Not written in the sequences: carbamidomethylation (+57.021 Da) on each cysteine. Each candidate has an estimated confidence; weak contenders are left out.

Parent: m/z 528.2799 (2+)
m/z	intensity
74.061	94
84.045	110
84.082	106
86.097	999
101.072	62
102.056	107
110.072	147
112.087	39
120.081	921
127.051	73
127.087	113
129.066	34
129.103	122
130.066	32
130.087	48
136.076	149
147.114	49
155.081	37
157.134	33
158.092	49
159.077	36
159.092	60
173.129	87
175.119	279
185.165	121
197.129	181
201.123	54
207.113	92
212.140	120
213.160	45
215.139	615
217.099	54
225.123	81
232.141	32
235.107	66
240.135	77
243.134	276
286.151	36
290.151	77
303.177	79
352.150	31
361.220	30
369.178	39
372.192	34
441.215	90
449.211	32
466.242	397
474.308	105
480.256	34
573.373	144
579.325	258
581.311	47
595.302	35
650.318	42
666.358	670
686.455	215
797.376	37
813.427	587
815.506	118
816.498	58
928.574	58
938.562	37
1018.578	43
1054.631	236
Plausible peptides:
1) ELFSLYQR | 99%
Modifications: none
Calculated mass: 1054.5447 Da
Precursor error: +0.5 ppm
Bond coverage: 6 of 7
Protein: Maltodextrin glucosidase (malZ, A0A7H8UK36)
Residues: 509-516
Species: Enterobacter cloacae
Observed mass: 1054.545 Da
Order not fixed by the main ion series: E1-L2
Peak identities:
mz,ion
84.045,immonium E-H2O
86.097,immonium L/I
101.072,immonium Q
102.056,a1
112.087,immonium R-NH3
120.081,immonium F
136.076,immonium Y
158.092,y1-NH3
173.129,int. SL-CO
175.119,y1
201.123,int. SL
207.113,int. FS-CO
215.139,a2
217.099,int. FS-H2O
225.123,b2-H2O
235.107,int. FS
243.134,b2
286.151,y2-NH3
303.177,y2
372.192,b3-H2O
449.211,y3-NH3
466.242,y3
579.325,y4
666.358,y5
813.427,y6

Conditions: Material from Enterobacter cloacae was analysed. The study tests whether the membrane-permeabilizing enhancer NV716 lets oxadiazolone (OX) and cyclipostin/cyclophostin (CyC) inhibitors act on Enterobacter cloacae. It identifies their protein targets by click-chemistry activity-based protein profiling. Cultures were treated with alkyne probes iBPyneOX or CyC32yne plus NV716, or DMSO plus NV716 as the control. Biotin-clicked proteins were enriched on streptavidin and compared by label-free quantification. Sample conditions: strain: ATCC 23355; material: cell lysate; extract: streptavidin enrichment of click-labelled proteins. Digestion protease: trypsin. What were the spectra measured on? Q Exactive Plus. Fragment peaks have been charge-reduced to 1+ wherever their charge could be determined.